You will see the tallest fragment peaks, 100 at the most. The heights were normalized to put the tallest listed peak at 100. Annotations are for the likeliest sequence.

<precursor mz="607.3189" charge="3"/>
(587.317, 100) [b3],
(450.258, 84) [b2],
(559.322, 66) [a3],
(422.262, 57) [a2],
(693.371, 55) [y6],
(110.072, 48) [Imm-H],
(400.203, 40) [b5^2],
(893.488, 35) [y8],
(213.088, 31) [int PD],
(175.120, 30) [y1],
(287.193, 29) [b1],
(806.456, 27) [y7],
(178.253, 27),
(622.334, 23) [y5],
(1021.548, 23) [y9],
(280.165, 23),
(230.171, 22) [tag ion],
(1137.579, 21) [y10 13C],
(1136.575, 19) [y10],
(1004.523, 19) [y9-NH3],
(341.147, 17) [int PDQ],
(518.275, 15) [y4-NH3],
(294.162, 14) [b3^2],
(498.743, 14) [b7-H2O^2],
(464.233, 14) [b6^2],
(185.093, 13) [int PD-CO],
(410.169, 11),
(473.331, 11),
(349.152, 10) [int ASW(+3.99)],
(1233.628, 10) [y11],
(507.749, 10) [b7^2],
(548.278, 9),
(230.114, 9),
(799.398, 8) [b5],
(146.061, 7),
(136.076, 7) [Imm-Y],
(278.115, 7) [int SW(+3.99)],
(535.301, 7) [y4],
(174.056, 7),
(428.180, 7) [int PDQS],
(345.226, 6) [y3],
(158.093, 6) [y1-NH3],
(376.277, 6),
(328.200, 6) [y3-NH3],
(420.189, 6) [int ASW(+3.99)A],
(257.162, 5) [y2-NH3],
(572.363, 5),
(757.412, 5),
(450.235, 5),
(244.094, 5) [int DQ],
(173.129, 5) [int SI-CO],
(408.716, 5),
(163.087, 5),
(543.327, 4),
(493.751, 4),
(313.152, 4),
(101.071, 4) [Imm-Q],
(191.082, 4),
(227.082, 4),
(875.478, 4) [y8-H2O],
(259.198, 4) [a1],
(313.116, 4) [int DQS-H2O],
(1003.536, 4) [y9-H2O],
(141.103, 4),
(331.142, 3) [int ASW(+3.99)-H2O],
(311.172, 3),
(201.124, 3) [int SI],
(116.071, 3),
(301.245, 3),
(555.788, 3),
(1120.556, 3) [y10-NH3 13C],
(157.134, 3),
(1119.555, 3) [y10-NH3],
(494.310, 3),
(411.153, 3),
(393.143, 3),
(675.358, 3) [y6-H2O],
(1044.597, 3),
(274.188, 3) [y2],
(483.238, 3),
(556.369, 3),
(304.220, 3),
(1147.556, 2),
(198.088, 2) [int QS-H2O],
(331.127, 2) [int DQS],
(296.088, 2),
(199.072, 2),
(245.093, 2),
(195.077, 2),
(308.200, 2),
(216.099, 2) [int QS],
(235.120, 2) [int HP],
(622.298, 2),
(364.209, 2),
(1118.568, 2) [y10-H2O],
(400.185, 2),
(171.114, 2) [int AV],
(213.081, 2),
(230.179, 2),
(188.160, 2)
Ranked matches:
1) (+229.16)-GYHPDQSIASW(+3.99)AVR (confidence 0.90)
Modifications: a TMT 6/10/11-plex tag on the N-terminus and oxidation to kynurenine on W11
Elemental formula: C78[13C]4H123N22[15N]O24
Monoisotopic mass: 1818.9216 Da
Precursor error: +7.3 ppm
Cleavages seen: 13 of 13
Source protein: Aldo/keto reductase (Dhaf_2587, B8FVA5)
Location: 218-231
Observed mass: 1818.935 Da

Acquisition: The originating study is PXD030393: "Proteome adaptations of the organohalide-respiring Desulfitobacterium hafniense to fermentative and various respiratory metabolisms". The origin of the sample is Desulfitobacterium hafniense DCB-2. Conditions of this sample: strain: DCB-2; material: cells; extract: OFF-Gel peptide fraction; fraction: 09. The proteins underwent trypsin digestion. For these measurements the instrument was Orbitrap Fusion Lumos and fragmentation was done by HCD.